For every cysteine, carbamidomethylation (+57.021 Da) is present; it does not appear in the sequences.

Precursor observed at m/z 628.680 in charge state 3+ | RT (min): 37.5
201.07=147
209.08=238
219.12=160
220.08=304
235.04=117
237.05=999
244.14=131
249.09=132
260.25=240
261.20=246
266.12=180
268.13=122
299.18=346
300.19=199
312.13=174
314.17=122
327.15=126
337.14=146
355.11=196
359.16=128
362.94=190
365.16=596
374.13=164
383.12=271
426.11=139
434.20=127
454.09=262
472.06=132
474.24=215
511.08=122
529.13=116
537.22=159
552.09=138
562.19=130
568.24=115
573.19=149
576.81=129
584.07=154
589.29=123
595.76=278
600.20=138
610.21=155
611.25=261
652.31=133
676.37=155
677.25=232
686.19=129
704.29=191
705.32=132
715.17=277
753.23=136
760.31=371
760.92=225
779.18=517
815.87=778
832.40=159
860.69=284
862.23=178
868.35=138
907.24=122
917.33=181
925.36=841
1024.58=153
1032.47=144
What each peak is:
y2 +LK: 260.25
y4 +TL: 474.24
y5 +D: 589.29
y6 +D: 704.29
y7 +K: 832.40
y9 +SI: 1032.47
y12++ +TAF: 676.37
y14++ +PA: 760.31
b2 +VH: 237.05
b3 +Q: 365.16
a2: 209.08
a3: 337.14
a4: 434.20
Call: VHQPATAFSIKDDTLLK, confident, 99%
Chemical formula: C85H138N22O26; Theoretical neutral mass: 1883.0153 Da; Explained intensity: 26%; Backbone bonds with an ion: 9 of 16; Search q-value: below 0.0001; Protein: Anti-sigma-X factor RsiX (rsiX, P35166); Residues: 183-199; Taxon: Bacillus subtilis; Observed mass: 1883.018 Da; Residues whose order the peaks leave open: V1-H2, P4-A5, T6-F8, S9-I10, T14-L15, L16-K17

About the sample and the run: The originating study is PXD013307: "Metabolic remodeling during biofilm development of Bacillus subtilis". Biological source: Bacillus subtilis subsp. subtilis NCIB 3610 = ATCC 6051 = DSM 10. Recorded for this sample: strain: NCIB 3610; material: pellicle biofilm cells; time: 28 h. The proteins were cleaved with trypsin. Dissociation method: HCD. Fragment masses are of low resolution, good to about 0.5 m/z.